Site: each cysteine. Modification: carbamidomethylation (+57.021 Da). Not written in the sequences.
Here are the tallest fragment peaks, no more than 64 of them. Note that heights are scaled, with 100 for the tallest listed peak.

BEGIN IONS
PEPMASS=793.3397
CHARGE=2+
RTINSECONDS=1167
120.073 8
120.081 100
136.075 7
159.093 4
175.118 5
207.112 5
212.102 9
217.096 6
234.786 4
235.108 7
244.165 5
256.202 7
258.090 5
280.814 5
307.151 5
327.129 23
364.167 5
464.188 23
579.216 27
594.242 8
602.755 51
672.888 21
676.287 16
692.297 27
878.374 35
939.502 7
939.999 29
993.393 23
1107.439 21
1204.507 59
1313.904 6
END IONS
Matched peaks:
F immonium 120.081
W immonium 159.093
y1 175.118
a2 207.112
internal PN 212.102
b2-H2O 217.096
b2 235.108
internal PND 327.129
b3-H2O 364.167
y3 464.188
y4 579.216
y9-NH3 2+ 594.242
y9 2+ 602.755
y10 2+ 676.287
y5 692.297
y6 878.374
y7 993.393
y8 1107.439
y9 1204.507
Suggested sequence: FSFPNDWLDCER [99%]
Chemical formula: C71H96N18O22S
Precursor mass error: -1.2 ppm
Matched intensity: 81%
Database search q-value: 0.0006
Protein match: Dynein heavy chain, cytoplasmic (dhcA, P34036)
Organism: Dictyostelium discoideum

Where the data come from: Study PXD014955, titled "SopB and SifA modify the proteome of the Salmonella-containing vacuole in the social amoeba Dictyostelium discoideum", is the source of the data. The study's record names Dictyostelium discoideum and Salmonella enterica subsp. enterica serovar Typhimurium str. 14028S. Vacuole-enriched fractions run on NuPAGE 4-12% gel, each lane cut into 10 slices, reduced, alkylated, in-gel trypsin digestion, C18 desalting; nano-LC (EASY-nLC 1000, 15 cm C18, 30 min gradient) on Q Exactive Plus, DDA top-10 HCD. Conditions of this sample: fraction: gel slice 1. The proteins underwent trypsin digestion. Peptides were fragmented with HCD.